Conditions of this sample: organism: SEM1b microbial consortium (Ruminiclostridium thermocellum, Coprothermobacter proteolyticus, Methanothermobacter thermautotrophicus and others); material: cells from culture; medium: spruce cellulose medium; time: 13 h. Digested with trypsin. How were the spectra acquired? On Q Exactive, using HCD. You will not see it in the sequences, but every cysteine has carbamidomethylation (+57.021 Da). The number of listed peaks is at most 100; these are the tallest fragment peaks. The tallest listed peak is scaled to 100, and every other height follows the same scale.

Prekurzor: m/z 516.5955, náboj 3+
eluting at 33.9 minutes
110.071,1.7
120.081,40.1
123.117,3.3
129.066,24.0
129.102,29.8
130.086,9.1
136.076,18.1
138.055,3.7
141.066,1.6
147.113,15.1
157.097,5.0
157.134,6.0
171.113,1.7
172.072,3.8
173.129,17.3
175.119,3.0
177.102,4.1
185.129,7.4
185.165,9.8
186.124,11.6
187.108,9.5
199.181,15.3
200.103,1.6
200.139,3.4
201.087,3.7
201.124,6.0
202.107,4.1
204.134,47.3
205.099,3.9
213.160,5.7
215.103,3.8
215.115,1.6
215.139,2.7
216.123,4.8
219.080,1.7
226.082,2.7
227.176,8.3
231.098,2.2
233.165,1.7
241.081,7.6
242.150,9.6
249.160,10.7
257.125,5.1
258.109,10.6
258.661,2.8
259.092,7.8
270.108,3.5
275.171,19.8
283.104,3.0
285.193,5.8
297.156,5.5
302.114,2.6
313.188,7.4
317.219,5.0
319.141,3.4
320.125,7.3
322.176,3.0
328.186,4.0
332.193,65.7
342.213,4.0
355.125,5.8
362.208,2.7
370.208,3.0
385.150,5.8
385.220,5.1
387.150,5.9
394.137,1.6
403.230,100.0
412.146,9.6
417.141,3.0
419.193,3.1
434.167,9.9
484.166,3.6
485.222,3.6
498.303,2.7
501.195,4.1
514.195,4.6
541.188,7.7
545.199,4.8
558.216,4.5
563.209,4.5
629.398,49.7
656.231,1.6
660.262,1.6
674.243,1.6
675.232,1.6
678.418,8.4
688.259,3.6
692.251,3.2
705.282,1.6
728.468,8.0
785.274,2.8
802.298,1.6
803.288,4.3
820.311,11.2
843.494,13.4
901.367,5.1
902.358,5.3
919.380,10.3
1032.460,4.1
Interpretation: GAEENGFDVIIAGAGK
How sure: almost certain
Competing matches: n/a
Mods: none
Elemental formula: C67H106N18O24
Error: +1.2 ppm
Cleavages seen: 14 of 15
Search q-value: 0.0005
Taxon: Acetivibrio thermocellus
Measured neutral mass: 1546.765 Da
What each peak is: 147.113 = y1, 204.134 = y2, 275.171 = y3, 332.193 = y4, 403.230 = y5, 258.661 = y6(2+), 629.398 = y7, 728.468 = y8, 843.494 = y9, 129.066 = b2, 258.109 = b3, 387.150 = b4, 501.195 = b5, 558.216 = b6, 705.282 = b7, 820.311 = b8, 919.380 = b9, 1032.460 = b10, 129.102 = y1-18, 130.086 = y1-17, 186.124 = y2-18, 187.108 = y2-17, 484.166 = b5-17, 541.188 = b6-17, 688.259 = b7-17, 802.298 = b8-18, 803.288 = b8-17, 901.367 = b9-18, 902.358 = b9-17, 157.134 = internal IA-28, 172.072 = internal NG, 177.102 = internal GF-28, 185.129 = internal IA, 185.165 = internal VI-28, 199.181 = internal II-28, 200.103 = internal AGA, 201.087 = internal AE, 205.099 = internal GF, 213.160 = internal VI, 215.103 = internal DV, 227.176 = internal II, 231.098 = internal EE-28, 241.081 = internal EE-18, 242.150 = internal IAG, 257.125 = internal AGAG, 259.092 = internal EE, 313.188 = internal IAGA, 319.141 = internal NGF, 320.125 = internal GFD, 328.186 = internal DVI, 419.193 = internal GFDV, 434.167 = internal NGFD, 120.081 = imm F